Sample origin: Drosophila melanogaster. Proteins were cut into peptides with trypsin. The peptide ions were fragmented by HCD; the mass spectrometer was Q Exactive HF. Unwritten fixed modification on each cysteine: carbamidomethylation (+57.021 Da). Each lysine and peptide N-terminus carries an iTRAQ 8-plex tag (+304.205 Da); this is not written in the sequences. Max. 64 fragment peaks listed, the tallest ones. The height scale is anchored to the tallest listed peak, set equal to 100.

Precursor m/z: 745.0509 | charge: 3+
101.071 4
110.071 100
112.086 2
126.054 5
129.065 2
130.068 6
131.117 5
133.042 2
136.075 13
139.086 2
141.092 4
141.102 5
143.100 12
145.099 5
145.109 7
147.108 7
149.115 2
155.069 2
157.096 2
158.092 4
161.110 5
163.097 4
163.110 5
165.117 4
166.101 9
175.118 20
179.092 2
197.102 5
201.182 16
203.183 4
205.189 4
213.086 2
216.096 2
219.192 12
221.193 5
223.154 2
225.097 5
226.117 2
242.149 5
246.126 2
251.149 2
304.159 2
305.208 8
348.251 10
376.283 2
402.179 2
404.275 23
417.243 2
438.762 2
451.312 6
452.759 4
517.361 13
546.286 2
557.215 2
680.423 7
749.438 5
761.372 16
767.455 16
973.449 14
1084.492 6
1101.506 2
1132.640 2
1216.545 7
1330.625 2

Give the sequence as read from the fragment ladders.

From precursor m/z 745.0509 and charge 3+, the neutral mass comes to 2232.131 Da.

y ladder from the C-terminus, baseline water + proton = 19.018:
y1 175.118: +156.100 = R
y2 304.159: +129.041 = E
y3 417.243: +113.084 = L/I
y4 546.286: +129.043 = E
y6 761.372: +215.086 = a mass that would fit N + T, or Q + S
y8 973.449: +212.077 = a mass that would fit D + P
y9 1101.506: +128.057 = Q
y10 1216.545: +115.039 = D
Subtract the last y ion from the whole peptide (MH+): 1016.59 = a gap, left open

For the b series, read from the N-terminus and start from a proton (1.007):
b1 404.275: +403.268 = V with the terminal +304.21
b2 517.361: +113.086 = L/I
b3 680.423: +163.062 = Y
b4 767.455: +87.032 = S

b 767.455 plus y 1216.545 differs from the neutral mass plus two protons by 250.15 = a mass that would fit H + L/I

Putting the steps together: VLYS<gap 250.15>DQ<gap 212.077><gap 215.086>ELER. This is not a full sequence. Mass does not tell L from I, so L stands for either.

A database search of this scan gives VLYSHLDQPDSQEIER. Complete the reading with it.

HL accounts for the 250.15 gap (calc. 250.143).
PD accounts for the 212.077 gap (calc. 212.080).
SQ accounts for the 215.086 gap (calc. 215.091).
The peptide's calculated mass is 2232.133 Da.

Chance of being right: 0.99
What each peak is: 175.118 (y1); 304.159 (y2); 417.243 (y3); 546.286 (y4); 761.372 (y6); 973.449 (y8); 1101.506 (y9); 1216.545 (y10); 404.275 (b1); 517.361 (b2); 680.423 (b3); 767.455 (b4); 452.759 (b5++); 158.092 (y1-NH3); 1084.492 (y9-NH3); 749.438 (b4-H2O); 376.283 (a1); 197.102 (internal SH-CO); 213.086 (internal PD); 216.096 (internal SQ); 223.154 (internal HL-CO); 225.097 (internal SH); 226.117 (internal QP); 251.149 (internal HL); 557.215 (internal PDSQE); 101.071 (imm Q); 110.071 (imm H); 112.086 (imm R-NH3); 136.075 (imm Y); 305.208 (intact tag)